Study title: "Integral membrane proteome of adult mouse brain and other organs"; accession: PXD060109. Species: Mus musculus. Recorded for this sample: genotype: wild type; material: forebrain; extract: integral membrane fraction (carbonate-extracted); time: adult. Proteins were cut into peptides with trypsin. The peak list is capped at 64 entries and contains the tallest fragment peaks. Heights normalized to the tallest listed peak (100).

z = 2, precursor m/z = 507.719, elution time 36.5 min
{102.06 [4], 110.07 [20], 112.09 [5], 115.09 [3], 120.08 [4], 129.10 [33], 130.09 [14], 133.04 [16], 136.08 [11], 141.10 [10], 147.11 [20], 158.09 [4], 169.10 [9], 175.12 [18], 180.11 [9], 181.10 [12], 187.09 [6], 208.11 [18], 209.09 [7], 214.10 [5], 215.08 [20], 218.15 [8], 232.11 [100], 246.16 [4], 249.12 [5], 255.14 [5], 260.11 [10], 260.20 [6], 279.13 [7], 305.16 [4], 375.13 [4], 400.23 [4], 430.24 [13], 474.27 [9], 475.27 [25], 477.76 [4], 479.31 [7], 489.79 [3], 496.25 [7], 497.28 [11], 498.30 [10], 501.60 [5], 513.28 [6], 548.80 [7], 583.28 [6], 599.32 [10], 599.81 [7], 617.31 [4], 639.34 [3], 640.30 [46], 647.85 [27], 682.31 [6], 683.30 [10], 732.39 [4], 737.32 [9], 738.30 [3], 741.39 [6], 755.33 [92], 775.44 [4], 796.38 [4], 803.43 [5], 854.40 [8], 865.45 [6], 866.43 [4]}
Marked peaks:
y1 +R: 175.12
y4 +SSF: 496.25
y5 +S: 583.28
y6 +G: 640.30
y7 +D: 755.33
y8 +V: 854.40
b2 +C(+57.02)V: 260.11
b3 +D: 375.13
y1-NH3: 158.09
y2-NH3: 305.16
y7-H2O: 737.32
y7-NH3: 738.30
a1: 133.04
a2: 232.11
imm(R-NH3): 112.09
imm(F): 120.08
Ranking:
#1 C(+57.02)VDGSSSFR, high
Mods: carbamidomethylation on C1
Chemical formula: C40H63N13O16S
Monoisotopic mass: 1013.4236 Da
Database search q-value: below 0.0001
Protein: Metabotropic glutamate receptor 5 (Grm5, Q3UVX5)
Protein positions: 129-137
Species: Mus musculus
Observed mass: 1013.423 Da
Order not fixed by the main ion series: S6-F8